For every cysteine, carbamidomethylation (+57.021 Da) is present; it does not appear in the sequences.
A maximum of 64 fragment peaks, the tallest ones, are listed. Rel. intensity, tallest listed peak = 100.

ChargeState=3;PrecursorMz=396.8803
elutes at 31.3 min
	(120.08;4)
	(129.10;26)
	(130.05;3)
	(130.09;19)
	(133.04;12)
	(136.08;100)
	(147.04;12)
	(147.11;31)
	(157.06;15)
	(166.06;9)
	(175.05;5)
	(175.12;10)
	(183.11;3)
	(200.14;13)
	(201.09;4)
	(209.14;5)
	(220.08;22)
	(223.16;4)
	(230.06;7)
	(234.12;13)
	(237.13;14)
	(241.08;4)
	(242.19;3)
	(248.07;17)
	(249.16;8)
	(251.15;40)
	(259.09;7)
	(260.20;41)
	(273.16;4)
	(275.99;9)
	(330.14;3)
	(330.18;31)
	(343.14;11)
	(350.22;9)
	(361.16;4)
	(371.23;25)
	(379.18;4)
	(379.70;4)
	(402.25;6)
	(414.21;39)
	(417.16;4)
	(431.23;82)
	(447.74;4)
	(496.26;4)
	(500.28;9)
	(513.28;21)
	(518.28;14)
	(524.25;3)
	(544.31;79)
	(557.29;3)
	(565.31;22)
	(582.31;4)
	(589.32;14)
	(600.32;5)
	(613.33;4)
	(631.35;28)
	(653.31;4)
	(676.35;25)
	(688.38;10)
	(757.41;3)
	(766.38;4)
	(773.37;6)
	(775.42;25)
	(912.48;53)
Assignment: YIHVSAEEIK (0.99)
Modified residues: none
Elemental formula: C54H85N13O17
Monoisotopic mass: 1187.6186 Da
Error: +0.4 ppm
Share of listed intensity explained: 55%
Bond coverage: 7 of 9
Organism: Plasmodium falciparum
Precursor neutral mass: 1187.619 Da
Residues the ladder does not order: Y1-I2
Interpreted peaks: y1-18 = 129.10, y1-17 = 130.09, imm. Y = 136.08, y1 = 147.11, internal AE = 201.09, internal HV-28 = 209.14, internal IH-28 = 223.16, internal HV = 237.13, internal EE-18 = 241.08, y2-18 = 242.19, a2 = 249.16, internal IH = 251.15, internal EE = 259.09, y2 = 260.20, internal IHV = 350.22, y3-18 = 371.23, y7-17^2 = 379.70, b3 = 414.21, internal SAEE = 417.16, y8-18^2 = 447.74, y4-18 = 500.28, b4 = 513.28, y4 = 518.28, b5-18 = 582.31, y5 = 589.32, b5 = 600.32, y6 = 676.35, y7-18 = 757.41, y7 = 775.42, y8 = 912.48

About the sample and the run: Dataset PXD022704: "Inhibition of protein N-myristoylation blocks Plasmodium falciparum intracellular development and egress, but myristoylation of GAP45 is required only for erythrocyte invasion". The sample was taken from Plasmodium falciparum 3D7. Proteolytic enzyme: trypsin. Instrument of acquisition: Q Exactive.